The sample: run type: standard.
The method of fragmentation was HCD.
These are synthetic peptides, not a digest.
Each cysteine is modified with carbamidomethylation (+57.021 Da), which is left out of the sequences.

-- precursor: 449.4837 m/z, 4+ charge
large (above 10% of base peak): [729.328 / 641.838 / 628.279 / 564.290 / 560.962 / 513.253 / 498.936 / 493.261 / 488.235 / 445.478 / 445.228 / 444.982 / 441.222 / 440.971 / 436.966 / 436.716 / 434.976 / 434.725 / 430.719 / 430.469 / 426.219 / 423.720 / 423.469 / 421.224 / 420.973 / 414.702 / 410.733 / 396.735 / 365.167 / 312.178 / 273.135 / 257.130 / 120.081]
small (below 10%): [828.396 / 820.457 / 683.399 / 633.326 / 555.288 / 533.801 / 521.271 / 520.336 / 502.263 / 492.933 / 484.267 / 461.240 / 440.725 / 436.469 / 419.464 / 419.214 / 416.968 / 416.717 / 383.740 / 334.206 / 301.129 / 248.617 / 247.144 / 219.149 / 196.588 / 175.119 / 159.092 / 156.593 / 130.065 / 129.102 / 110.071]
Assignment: NWLRLHFVTDSNHR
Probability correct: 0.99
Next best: -
Modified residues: none
Explained intensity: 59%
Cleavages seen: 12 of 13
Precursor neutral mass: 1793.906 Da
Peaks accounted for: imm(H) at 110.071 | imm(F) at 120.081 | y2++ at 156.593 | imm(W) at 159.092 | y1 at 175.119 | internal FV-CO at 219.149 | internal FV at 247.144 | y4-NH3++ at 248.617 | y4++ at 257.130 | a2 at 273.135 | b2 at 301.129 | y2 at 312.178 | y6++ at 365.167 | b6++ at 410.733 | y7++ at 414.702 | y13++++ at 420.973 | y13++++ M+1 at 421.224 | y3 at 426.219 | parent-H2O++++ at 444.982 | parent-NH3++++ at 445.228 | parent-NH3++++ M+1 at 445.478 | y11+++ at 461.240 | b7++ at 484.267 | y8++ at 488.235 | y12+++ at 498.936 | y4 at 513.253 | internal LRLH at 520.336 | b8++ at 533.801 | y13+++ at 560.962 | y5 at 628.279 | b10-NH3++ at 633.326 | b10++ at 641.838 | b5 at 683.399 | y6 at 729.328 | b6 at 820.457 | y7 at 828.396